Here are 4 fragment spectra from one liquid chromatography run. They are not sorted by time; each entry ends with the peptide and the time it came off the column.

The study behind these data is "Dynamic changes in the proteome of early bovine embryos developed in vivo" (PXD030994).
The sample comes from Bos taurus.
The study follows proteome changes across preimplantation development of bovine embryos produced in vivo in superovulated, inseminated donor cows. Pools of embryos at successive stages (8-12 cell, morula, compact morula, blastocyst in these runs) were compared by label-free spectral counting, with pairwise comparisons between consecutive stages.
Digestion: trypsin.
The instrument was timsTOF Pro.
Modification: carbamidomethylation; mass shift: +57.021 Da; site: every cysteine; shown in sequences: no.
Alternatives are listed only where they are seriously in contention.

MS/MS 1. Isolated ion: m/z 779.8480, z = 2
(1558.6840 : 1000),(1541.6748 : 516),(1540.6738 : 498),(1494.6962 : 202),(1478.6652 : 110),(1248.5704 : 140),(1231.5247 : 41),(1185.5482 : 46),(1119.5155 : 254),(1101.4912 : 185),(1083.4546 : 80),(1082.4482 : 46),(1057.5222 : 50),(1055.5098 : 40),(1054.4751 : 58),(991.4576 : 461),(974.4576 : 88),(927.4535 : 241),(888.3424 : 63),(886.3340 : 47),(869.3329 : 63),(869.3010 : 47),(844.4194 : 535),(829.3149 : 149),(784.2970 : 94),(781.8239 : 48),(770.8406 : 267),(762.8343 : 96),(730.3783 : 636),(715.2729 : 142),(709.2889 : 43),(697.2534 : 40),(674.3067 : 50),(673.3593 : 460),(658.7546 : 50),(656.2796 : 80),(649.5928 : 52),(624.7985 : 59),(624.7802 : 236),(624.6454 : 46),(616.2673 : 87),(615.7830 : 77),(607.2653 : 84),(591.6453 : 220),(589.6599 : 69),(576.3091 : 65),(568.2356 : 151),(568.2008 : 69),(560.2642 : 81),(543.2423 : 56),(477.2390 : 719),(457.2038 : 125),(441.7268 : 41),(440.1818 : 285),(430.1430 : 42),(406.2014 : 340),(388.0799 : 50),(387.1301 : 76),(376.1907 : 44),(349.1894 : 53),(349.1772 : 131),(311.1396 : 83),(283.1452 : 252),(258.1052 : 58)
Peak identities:
- 349.18: y3
- 406.20: y4
- 477.24: y5
- 576.31: y6
- 673.36: y7
- 730.38: y8
- 844.42: y9
- 991.46: y10
- 1119.52: y11
- 560.26: y11++
- 1248.57: y12
- 624.78: y12++
- 311.14: b2
- 440.18: b3
- 568.24: b4
- 715.27: b5
- 829.31: b6
- 886.33: b7
- 1082.45: b9
- 927.45: y10-CH4SO
- 1101.49: y11-H2O
- 1231.52: y12-NH3
- 615.78: y12-H2O++
- 616.27: y12-NH3++
- 697.25: b5-H2O
- 869.30: b7-NH3
- 283.15: a2
- 770.84: p-H2O++
- 1558.68: p
- 258.11: int(EQ)
- 568.20: int(YEQM[Oxidation])
Peptide call: FYEQM[Oxidation]NGPVAGSSR
Est. probability: 99%
RT (min): 22.7

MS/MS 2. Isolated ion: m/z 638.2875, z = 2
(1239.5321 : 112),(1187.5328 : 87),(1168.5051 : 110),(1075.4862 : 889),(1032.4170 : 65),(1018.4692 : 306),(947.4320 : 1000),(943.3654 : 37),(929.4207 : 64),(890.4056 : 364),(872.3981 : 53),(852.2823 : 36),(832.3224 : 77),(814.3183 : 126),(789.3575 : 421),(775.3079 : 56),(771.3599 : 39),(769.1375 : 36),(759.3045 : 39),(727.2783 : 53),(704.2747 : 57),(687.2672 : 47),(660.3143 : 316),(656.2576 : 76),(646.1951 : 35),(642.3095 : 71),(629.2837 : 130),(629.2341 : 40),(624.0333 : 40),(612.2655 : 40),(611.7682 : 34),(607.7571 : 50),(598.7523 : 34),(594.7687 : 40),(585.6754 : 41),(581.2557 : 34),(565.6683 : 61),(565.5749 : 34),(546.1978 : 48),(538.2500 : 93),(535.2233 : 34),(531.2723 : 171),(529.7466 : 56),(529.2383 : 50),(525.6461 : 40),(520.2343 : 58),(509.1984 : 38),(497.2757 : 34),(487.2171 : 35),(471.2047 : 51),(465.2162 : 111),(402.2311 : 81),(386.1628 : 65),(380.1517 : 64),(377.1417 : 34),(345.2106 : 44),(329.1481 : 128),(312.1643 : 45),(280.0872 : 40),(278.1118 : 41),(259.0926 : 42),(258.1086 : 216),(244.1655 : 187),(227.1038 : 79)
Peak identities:
- 244.17: y2
- 345.21: y3
- 402.23: y4
- 531.27: y5
- 660.31: y6
- 789.36: y7
- 890.41: y8
- 947.43: y9
- 1018.47: y10
- 1075.49: y11
- 538.25: y11++
- 258.11: b3
- 329.15: b4
- 386.16: b5
- 487.22: b6
- 1032.42: b11
- 642.31: y6-H2O
- 771.36: y7-H2O
- 872.40: y8-H2O
- 929.42: y9-H2O
- 465.22: y9-H2O++
- 529.24: y11-H2O++
- 727.28: b8-H2O
- 629.28: p-H2O++
- 259.09: int(EE)
Peptide call: AEGAGTEEEGTPK
Est. probability: 99%
RT (min): 5.9

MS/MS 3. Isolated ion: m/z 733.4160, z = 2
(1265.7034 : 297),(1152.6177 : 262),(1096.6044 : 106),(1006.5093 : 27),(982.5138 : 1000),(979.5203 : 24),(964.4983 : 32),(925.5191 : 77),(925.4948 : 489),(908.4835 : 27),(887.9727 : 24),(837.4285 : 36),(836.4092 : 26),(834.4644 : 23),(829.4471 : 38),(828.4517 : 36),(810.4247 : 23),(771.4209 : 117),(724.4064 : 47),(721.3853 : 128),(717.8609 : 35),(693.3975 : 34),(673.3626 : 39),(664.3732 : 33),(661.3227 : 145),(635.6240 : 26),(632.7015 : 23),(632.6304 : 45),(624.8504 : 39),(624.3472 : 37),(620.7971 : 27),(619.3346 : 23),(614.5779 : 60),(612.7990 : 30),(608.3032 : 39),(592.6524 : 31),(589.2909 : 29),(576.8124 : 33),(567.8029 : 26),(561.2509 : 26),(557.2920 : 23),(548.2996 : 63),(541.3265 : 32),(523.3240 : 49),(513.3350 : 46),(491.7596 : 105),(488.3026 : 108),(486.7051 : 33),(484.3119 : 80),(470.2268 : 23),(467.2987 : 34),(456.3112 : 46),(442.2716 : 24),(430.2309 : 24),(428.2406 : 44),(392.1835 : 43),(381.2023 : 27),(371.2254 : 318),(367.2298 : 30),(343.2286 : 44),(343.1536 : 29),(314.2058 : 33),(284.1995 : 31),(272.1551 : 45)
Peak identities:
- 488.30: y4
- 771.42: y7
- 828.45: y8
- 925.49: y9
- 982.51: y10
- 491.76: y10++
- 548.30: y11++
- 1152.62: y12
- 576.81: y12++
- 1265.70: y13
- 314.21: b3
- 371.23: b4
- 484.31: b5
- 541.33: b6
- 810.42: y8-H2O
- 964.50: y10-H2O
- 567.80: y12-H2O++
- 624.35: y13-H2O++
- 624.85: y13-NH3++
- 523.32: b6-H2O
- 343.23: a4
- 456.31: a5
- 513.34: a6
- 724.41: p-H2O++
Peptide call: TVLGIGPGPADLIDK
Est. probability: 99%
RT (min): 73.4

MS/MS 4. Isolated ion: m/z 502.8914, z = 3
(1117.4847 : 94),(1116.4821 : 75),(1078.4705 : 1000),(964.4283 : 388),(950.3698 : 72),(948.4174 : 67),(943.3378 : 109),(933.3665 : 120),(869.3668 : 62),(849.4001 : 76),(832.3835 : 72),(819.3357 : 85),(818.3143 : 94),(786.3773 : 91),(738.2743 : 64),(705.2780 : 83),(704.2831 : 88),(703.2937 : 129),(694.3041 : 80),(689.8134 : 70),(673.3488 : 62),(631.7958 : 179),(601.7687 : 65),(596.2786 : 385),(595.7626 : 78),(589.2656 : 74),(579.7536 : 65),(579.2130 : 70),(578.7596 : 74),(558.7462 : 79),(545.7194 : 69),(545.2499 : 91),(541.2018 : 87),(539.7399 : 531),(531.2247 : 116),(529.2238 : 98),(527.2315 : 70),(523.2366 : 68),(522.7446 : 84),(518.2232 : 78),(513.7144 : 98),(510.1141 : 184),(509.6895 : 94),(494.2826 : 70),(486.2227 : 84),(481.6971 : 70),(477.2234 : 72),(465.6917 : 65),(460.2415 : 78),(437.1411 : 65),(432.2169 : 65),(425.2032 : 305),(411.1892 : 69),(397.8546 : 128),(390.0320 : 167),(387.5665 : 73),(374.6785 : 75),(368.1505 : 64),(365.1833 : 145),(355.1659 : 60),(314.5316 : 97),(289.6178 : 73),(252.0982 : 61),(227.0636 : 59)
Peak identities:
- 477.22: y4
- 374.68: y6++
- 849.40: y7
- 425.20: y7++
- 964.43: y8
- 1078.47: y9
- 539.74: y9++
- 596.28: y10++
- 397.85: y10+++
- 631.80: y11++
- 1117.48: b10
- 832.38: y7-NH3
- 531.22: y9-NH3++
- 227.06: b2-H2O
- 411.19: b4-H2O
Peptide call: EDALNDTRDSENK
Est. probability: 99%
RT (min): 6.8